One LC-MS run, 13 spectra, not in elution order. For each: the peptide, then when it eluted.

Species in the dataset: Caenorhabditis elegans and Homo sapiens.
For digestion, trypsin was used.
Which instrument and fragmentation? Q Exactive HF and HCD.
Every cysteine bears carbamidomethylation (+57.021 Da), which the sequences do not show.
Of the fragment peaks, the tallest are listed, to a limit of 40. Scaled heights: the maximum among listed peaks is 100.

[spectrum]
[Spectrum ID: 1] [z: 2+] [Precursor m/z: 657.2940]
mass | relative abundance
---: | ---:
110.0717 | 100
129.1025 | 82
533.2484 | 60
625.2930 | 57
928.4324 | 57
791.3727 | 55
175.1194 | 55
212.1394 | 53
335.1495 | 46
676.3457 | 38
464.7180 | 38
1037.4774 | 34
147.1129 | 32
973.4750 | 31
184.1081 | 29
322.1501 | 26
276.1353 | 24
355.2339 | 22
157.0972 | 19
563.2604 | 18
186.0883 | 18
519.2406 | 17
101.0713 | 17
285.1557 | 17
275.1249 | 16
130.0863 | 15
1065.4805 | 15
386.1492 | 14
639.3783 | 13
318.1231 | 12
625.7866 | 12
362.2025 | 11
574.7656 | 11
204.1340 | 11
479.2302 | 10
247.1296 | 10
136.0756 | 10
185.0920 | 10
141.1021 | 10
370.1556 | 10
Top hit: TM[Oxidation]HHDIVECR - firm, 99%
Ions assigned:
Imm-H: 110.0717
y8^2: 533.2484
precursor-CH4SO^2: 625.2930
y7: 928.4324
y6: 791.3727
y1: 175.1194
y2: 335.1495
y5: 676.3457
y7^2: 464.7180
b3-CH4SO: 322.1501
y4: 563.2604
int. HH: 275.1249
y8: 1065.4805
b3: 386.1492
y2-NH3: 318.1231
int. HH-CO: 247.1296
b2-CH4SO: 185.0920
RT: 20.0 min

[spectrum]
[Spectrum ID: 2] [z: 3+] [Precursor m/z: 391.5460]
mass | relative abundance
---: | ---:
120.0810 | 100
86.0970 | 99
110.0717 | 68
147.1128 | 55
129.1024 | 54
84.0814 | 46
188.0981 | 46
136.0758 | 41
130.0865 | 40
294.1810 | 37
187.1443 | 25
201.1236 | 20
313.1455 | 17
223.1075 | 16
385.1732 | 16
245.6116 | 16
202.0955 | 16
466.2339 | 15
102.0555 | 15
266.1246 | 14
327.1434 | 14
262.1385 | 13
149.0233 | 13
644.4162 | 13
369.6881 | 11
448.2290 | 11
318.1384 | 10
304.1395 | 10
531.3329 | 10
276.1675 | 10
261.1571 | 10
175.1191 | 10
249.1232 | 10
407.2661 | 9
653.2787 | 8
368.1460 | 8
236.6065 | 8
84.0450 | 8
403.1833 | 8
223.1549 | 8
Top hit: HQHSYIIFK - firm, 99%
Ions assigned:
Imm-F: 120.0810
Imm-L/I: 86.0970
Imm-H: 110.0717
y1: 147.1128
y1-H2O: 129.1024
Imm-K-NH3: 84.0814
Imm-Y: 136.0758
y1-NH3: 130.0865
y2: 294.1810
b3-H2O: 385.1732
b4^2: 245.6116
b3^2: 202.0955
b2: 266.1246
b5^2: 327.1434
b5-H2O^2: 318.1384
y3: 407.2661
b5: 653.2787
b4-H2O^2: 236.6065
Imm-Q-NH3: 84.0450
b3: 403.1833
RT: 49.6 min

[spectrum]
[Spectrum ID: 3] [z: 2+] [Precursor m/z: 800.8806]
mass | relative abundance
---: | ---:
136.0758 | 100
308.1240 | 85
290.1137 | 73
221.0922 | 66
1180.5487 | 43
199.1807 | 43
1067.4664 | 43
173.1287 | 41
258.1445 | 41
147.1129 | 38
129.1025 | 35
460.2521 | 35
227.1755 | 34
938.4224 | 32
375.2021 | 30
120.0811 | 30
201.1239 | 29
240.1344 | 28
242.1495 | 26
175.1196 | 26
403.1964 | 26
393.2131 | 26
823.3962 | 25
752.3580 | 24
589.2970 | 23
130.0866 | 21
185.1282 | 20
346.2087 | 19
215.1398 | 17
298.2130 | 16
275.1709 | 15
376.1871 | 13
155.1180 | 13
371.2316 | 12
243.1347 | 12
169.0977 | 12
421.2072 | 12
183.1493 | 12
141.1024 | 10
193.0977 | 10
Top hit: YGSILEDAYENAQK - firm, 99%
Ions assigned:
Imm-Y: 136.0758
b3: 308.1240
b3-H2O: 290.1137
b2: 221.0922
y10: 1180.5487
int. IL-CO: 199.1807
y9: 1067.4664
int. SI-CO: 173.1287
y2-NH3: 258.1445
y1: 147.1129
y1-H2O: 129.1025
y4: 460.2521
int. IL: 227.1755
y8: 938.4224
int. SI: 201.1239
b4-H2O: 403.1964
a4: 393.2131
y7: 823.3962
y6: 752.3580
y5: 589.2970
y1-NH3: 130.0866
y3: 346.2087
int. LE-CO: 215.1398
y2: 275.1709
int. GSIL: 371.2316
int. LE: 243.1347
b4: 421.2072
a2: 193.0977
RT: 102.8 min

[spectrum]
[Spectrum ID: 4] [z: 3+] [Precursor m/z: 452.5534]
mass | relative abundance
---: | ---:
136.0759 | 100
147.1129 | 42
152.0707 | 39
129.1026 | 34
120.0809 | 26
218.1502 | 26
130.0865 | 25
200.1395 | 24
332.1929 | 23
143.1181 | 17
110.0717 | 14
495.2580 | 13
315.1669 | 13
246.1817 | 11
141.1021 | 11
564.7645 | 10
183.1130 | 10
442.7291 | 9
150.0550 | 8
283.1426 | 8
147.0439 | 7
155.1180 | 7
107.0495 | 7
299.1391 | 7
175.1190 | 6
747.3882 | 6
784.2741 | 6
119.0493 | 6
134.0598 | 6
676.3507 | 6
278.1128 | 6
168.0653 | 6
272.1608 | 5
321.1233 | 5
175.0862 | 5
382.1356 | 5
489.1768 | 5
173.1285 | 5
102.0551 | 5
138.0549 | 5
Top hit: NIDEHASEDVVK - firm, 99%
Ions assigned:
y1: 147.1129
y1-H2O: 129.1026
y1-NH3: 130.0865
a2: 200.1395
Imm-H: 110.0717
a3: 315.1669
y2: 246.1817
y10^2: 564.7645
y8^2: 442.7291
y7: 747.3882
y6: 676.3507
int. DEH: 382.1356
y3^2: 173.1285
Imm-E: 102.0551
RT: 39.1 min

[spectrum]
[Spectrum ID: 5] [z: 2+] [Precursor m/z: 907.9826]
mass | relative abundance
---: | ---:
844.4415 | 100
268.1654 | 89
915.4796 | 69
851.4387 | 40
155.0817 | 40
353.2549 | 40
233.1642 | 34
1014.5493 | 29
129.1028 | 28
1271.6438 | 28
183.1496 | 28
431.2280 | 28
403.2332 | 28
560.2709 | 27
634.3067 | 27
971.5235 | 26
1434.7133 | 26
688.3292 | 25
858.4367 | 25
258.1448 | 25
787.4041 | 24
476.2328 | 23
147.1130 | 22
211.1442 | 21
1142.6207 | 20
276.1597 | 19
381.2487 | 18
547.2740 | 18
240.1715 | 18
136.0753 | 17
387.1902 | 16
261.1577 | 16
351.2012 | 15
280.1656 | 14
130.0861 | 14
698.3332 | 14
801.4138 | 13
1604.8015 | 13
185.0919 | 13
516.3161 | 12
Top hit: IPGLYEQVAPLSAAEEK - firm, 99%
Ions assigned:
y8: 844.4415
b3: 268.1654
y9: 915.4796
y16^2: 851.4387
int. PG: 155.0817
a4: 353.2549
y10: 1014.5493
y1-H2O: 129.1028
y12: 1271.6438
a2: 183.1496
int. PGLY: 431.2280
int. PGLYE: 560.2709
y6: 634.3067
b9: 971.5235
y13: 1434.7133
int. PGLYEQ: 688.3292
y2-H2O: 258.1448
y4: 476.2328
y1: 147.1130
b2: 211.1442
y11: 1142.6207
y2: 276.1597
b4: 381.2487
y5: 547.2740
a3: 240.1715
Imm-Y: 136.0753
y3-H2O: 387.1902
y1-NH3: 130.0861
b7: 801.4138
y15: 1604.8015
RT: 126.5 min

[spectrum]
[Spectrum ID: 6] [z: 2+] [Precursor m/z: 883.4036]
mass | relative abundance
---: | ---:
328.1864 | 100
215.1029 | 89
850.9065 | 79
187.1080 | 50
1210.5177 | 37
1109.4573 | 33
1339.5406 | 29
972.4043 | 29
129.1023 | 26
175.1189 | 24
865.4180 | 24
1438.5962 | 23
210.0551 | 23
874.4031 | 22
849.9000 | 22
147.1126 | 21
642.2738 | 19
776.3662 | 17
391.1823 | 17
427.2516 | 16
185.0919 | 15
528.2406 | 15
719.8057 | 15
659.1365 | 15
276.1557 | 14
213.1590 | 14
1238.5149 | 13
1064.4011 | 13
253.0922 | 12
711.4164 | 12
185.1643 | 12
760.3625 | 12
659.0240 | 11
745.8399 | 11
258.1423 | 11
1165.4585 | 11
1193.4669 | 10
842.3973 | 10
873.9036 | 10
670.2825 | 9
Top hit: DVLVETHSNNEHDEK - firm, 99%
Ions assigned:
b3: 328.1864
b2: 215.1029
a2: 187.1080
y10: 1210.5177
y9: 1109.4573
y11: 1339.5406
y8: 972.4043
y1-H2O: 129.1023
y12: 1438.5962
precursor-H2O^2: 874.4031
y1: 147.1126
y13^2: 776.3662
y3: 391.1823
b4: 427.2516
y4: 528.2406
y12^2: 719.8057
y2: 276.1557
int. VL: 213.1590
int. HD: 253.0922
int. VL-CO: 185.1643
b13^2: 745.8399
y2-H2O: 258.1423
y10-NH3: 1193.4669
y11^2: 670.2825
RT: 25.1 min

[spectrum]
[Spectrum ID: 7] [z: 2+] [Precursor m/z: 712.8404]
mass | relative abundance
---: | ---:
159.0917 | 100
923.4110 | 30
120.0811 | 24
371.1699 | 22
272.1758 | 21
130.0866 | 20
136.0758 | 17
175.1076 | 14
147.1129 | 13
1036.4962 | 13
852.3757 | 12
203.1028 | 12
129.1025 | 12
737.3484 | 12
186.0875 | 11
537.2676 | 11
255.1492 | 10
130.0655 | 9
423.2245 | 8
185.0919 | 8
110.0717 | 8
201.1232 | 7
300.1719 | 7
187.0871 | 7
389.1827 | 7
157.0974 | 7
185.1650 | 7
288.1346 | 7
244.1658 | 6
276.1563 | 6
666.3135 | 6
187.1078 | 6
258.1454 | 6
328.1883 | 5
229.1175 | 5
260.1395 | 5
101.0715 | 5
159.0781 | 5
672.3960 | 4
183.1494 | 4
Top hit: TTWLADAENFEK - firm, 99%
Ions assigned:
Imm-W: 159.0917
y8: 923.4110
Imm-F: 120.0811
b3-H2O: 371.1699
int. WL-CO: 272.1758
y1-NH3: 130.0866
a2: 175.1076
y1: 147.1129
y9: 1036.4962
y7: 852.3757
b2: 203.1028
y1-H2O: 129.1025
y6: 737.3484
y4: 537.2676
y3: 423.2245
b2-H2O: 185.0919
int. WL: 300.1719
b3: 389.1827
int. TW: 288.1346
y2: 276.1563
y5: 666.3135
y2-H2O: 258.1454
int. TW-CO: 260.1395
RT: 117.0 min

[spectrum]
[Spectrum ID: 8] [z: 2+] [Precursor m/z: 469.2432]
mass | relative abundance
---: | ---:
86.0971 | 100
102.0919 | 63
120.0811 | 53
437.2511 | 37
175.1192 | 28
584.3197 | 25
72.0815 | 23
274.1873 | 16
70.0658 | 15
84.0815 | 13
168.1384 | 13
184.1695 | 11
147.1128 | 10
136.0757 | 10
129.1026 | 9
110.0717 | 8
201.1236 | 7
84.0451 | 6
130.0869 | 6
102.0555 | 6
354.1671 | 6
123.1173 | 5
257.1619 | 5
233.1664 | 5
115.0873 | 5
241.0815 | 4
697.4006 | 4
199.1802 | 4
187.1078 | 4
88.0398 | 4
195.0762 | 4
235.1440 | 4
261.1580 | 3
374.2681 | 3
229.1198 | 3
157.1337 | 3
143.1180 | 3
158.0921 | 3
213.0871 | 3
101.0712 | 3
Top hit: [Gln->pyro-Glu]-QELFYVR - firm, 99%
Ions assigned:
Imm-L/I: 86.0971
Imm-F: 120.0811
y3: 437.2511
y1: 175.1192
y4: 584.3197
Imm-V: 72.0815
y2: 274.1873
Imm-Y: 136.0757
a1: 84.0451
Imm-E: 102.0555
b3: 354.1671
y2-NH3: 257.1619
int. LF-CO: 233.1664
b2: 241.0815
y5: 697.4006
int. LF: 261.1580
y1-NH3: 158.0921
a2: 213.0871
Imm-Q: 101.0712
RT: 126.4 min

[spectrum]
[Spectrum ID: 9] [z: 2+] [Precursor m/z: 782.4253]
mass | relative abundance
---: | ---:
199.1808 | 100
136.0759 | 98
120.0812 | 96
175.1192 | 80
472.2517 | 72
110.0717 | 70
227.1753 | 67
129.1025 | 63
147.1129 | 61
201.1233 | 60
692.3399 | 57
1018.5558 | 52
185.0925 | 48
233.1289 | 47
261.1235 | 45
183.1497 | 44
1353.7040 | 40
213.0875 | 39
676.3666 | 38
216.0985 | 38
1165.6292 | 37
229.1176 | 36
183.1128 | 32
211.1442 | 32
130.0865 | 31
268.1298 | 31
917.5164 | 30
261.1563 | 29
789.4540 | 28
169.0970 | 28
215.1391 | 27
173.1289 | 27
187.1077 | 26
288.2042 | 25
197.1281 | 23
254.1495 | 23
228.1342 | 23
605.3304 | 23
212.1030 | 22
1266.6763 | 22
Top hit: LPSTFTQLATVTER - firm, 99%
Ions assigned:
Imm-F: 120.0812
y1: 175.1192
y9: 1018.5558
a2: 183.1497
y12: 1353.7040
y6: 676.3666
y10: 1165.6292
b2: 211.1442
y8: 917.5164
y7: 789.4540
y5: 605.3304
y11: 1266.6763
RT: 127.6 min

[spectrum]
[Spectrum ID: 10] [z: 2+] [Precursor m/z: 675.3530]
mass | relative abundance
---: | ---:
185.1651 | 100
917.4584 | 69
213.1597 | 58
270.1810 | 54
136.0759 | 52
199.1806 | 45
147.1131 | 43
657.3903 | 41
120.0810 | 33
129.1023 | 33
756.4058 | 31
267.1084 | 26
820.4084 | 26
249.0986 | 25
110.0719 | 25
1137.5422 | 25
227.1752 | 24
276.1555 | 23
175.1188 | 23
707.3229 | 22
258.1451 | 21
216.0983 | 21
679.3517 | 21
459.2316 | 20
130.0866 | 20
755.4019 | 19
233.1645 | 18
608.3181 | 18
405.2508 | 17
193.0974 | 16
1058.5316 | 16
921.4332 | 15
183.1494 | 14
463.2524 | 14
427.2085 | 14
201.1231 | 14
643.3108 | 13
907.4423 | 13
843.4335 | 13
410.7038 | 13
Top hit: VIGYPIDETQSK - firm, 98%
Ions assigned:
a2: 185.1651
y8: 917.4584
b2: 213.1597
b3: 270.1810
Imm-Y: 136.0759
y1: 147.1131
y1-H2O: 129.1023
y7: 820.4084
y10: 1137.5422
y6: 707.3229
int. QS: 216.0983
y8^2: 459.2316
y1-NH3: 130.0866
y4: 463.2524
y7^2: 410.7038
RT: 74.9 min

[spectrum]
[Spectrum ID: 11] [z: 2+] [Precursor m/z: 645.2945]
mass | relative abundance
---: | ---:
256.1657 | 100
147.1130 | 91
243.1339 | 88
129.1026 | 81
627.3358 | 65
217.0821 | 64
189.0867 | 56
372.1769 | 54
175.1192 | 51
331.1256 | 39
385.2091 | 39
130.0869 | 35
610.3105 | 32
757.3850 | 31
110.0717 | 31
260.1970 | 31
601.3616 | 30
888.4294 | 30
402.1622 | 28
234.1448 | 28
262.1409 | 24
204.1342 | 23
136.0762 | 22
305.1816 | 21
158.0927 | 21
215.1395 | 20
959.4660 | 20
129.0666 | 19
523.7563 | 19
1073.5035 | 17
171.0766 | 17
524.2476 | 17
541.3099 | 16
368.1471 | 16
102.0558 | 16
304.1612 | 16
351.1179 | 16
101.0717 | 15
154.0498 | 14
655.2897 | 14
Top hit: SENAMTDHVASK - firm, 99%
Ions assigned:
y1: 147.1130
y1-H2O: 129.1026
b2: 217.0821
a2: 189.0867
b3: 331.1256
y1-NH3: 130.0869
y7: 757.3850
Imm-H: 110.0717
y8: 888.4294
b4: 402.1622
y2: 234.1448
y3: 305.1816
y9: 959.4660
y10: 1073.5035
y5: 541.3099
Imm-E: 102.0558
RT: 20.7 min

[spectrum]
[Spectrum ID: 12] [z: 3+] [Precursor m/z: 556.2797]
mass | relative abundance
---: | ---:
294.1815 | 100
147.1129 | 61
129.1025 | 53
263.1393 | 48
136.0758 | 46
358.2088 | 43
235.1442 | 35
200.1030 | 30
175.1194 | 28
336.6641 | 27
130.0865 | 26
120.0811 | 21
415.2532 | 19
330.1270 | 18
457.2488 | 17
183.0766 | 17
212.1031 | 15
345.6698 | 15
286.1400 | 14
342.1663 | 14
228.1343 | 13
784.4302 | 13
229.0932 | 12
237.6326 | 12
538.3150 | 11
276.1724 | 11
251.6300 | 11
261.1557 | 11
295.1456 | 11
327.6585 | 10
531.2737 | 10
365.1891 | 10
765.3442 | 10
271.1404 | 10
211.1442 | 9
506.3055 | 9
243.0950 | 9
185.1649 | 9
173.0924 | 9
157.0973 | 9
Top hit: HLNHSTIVYEDPNK - firm, 99%
Ions assigned:
y1: 147.1129
y1-H2O: 129.1025
Imm-Y: 136.0758
y3: 358.2088
b6-H2O^2: 336.6641
y1-NH3: 130.0865
b6^2: 345.6698
b5-H2O^2: 286.1400
b4^2: 251.6300
y2: 261.1557
b5^2: 295.1456
b3: 365.1891
y6: 765.3442
RT: 37.3 min

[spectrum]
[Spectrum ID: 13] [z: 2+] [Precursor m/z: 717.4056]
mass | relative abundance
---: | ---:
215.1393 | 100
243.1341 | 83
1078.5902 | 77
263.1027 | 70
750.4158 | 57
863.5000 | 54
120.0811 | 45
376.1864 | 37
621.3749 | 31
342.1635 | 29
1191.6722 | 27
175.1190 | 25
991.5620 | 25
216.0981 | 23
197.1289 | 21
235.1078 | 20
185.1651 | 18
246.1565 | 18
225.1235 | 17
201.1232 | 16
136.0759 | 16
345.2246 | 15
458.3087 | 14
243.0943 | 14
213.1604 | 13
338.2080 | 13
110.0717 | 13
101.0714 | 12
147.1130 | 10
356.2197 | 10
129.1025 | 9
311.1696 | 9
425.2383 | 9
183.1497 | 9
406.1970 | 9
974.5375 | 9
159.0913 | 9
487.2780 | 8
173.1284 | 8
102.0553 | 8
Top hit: ELLSQIEYLVAR - firm, 99%
Ions assigned:
a2: 215.1393
b2: 243.1341
y9: 1078.5902
y6: 750.4158
y7: 863.5000
y5: 621.3749
y10: 1191.6722
y1: 175.1190
y8: 991.5620
int. SQ: 216.0981
int. LV-CO: 185.1651
y2: 246.1565
b2-H2O: 225.1235
int. LS: 201.1232
Imm-Y: 136.0759
y3: 345.2246
y4: 458.3087
int. LV: 213.1604
b3-H2O: 338.2080
Imm-Q: 101.0714
b3: 356.2197
b4-H2O: 425.2383
int. IEY: 406.1970
y8-NH3: 974.5375
y8-H2O^2: 487.2780
int. LS-CO: 173.1284
a1: 102.0553
RT: 142.6 min